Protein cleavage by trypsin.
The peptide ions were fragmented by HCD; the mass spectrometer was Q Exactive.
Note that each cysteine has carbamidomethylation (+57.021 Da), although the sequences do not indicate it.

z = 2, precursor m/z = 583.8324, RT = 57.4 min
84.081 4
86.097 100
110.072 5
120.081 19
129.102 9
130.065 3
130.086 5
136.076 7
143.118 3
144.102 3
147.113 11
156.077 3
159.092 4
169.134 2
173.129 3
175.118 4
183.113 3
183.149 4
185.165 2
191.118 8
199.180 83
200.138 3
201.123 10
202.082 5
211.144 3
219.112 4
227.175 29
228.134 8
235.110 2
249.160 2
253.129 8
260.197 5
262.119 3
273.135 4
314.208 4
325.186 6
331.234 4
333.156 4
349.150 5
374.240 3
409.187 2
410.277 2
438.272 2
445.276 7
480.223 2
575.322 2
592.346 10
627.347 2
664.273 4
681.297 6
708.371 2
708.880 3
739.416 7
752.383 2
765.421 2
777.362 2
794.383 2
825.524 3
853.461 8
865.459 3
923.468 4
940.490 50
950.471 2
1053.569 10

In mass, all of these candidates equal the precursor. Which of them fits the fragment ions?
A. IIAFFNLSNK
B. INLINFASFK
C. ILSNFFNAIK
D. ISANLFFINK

Choose C, ILSNFFNAIK.

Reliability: 0.99
Peak identities: [(84.081, "imm. K-NH3"), (86.097, "imm. L/I"), (120.081, "imm. F"), (129.102, "y1-H2O"), (130.086, "y1-NH3"), (147.113, "y1"), (173.129, "LS-CO internal"), (183.113, "LS-H2O internal"), (199.180, "a2"), (201.123, "LS internal"), (202.082, "SN internal"), (227.175, "b2"), (260.197, "y2"), (262.119, "NF internal"), (314.208, "b3"), (331.234, "y3"), (333.156, "FNA internal"), (349.150, "SNF internal"), (409.187, "NFF internal"), (445.276, "y4"), (480.223, "FFNA internal"), (575.322, "b5"), (592.346, "y5"), (739.416, "y6"), (853.461, "y7"), (923.468, "y8-NH3"), (940.490, "y8"), (1053.569, "y9")]